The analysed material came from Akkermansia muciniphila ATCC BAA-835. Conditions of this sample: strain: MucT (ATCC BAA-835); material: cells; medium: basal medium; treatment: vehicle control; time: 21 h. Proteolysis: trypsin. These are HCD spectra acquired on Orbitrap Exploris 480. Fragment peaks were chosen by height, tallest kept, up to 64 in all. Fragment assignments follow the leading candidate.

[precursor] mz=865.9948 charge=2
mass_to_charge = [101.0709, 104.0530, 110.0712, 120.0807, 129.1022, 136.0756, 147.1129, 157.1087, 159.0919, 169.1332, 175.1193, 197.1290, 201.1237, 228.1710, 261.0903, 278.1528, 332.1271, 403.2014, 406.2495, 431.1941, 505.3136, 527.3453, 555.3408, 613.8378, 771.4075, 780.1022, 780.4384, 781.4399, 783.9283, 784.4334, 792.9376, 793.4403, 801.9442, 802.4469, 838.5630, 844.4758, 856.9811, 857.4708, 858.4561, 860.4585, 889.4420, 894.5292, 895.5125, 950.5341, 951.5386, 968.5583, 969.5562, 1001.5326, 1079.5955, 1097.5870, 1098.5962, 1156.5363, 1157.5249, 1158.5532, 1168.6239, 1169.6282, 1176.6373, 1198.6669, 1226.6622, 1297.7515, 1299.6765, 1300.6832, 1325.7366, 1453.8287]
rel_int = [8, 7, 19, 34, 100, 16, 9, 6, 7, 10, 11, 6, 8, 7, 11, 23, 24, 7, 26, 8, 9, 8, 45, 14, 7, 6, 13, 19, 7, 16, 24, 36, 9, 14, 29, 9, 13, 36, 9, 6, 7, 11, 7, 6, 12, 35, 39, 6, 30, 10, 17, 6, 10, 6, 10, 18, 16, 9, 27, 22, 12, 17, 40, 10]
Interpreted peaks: 129.10 -> y1-18, 555.34 -> b4, 1325.74 -> b11, 857.47 -> p-17^2+, 793.44 -> b13^2+ 13C, 120.08 -> Imm-F, 1079.60 -> b9, 1226.66 -> b10, 406.25 -> y3, 792.94 -> b13^2+, 278.15 -> y2, 781.44 -> b6, 1176.64 -> y10, 784.43 -> b13-17^2+, 613.84 -> b10^2+, 856.98 -> p-18^2+, 780.44 -> y6, 951.54 -> b8, 894.53 -> b7, 1453.83 -> b12, 169.13 -> int. VP-28, 1198.67 -> a10, 147.11 -> y1, 505.31 -> y4, 527.35 -> a4, 101.07 -> Imm-Q, 228.17 -> int. VK, 104.05 -> Imm-M, 783.93 -> b13-18^2+, 159.09 -> Imm-W, 197.13 -> int. VP, 950.53 -> y8
Peptide matches:
1. RIWVPELGQFVKMK (prob. 99%)
Modifications: none
Calculated monoisotopic mass: 1729.9702 Da
Precursor error: +2.8 ppm
Backbone bonds with an ion: 9 of 13
Organism: Akkermansia muciniphila
Observed mass: 1729.975 Da
Stretches of unproven order: R1-V4, P5-E6
Likely interfering peptide: MEAVMAEPDAVNALIR/2 at m/z 865.44, with 175.12 -> y1, 261.09 -> b2, 332.13 -> b3, 431.19 -> b4, 1097.59 -> y10, 1168.62 -> y11, 1299.68 -> y12